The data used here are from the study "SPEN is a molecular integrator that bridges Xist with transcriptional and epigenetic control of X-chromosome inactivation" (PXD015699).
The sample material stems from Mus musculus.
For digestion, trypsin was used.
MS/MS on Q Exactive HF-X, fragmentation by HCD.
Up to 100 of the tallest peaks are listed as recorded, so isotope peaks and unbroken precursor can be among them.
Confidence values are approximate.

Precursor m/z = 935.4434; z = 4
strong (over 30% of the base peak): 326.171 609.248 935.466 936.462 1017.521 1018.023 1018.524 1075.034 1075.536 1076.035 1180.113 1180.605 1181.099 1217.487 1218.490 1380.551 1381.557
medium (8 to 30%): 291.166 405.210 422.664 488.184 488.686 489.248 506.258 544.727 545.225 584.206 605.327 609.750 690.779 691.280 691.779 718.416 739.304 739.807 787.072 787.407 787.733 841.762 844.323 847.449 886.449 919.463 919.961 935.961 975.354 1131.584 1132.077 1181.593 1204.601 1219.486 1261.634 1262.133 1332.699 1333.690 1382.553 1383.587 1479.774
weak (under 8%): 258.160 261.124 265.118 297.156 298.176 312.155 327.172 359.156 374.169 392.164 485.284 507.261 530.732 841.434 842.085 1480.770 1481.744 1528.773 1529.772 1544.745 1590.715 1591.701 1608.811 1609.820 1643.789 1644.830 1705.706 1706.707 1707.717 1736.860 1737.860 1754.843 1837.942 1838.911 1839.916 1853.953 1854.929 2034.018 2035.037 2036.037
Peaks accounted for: no ion series assigned
Possible peptides: no peptide assigned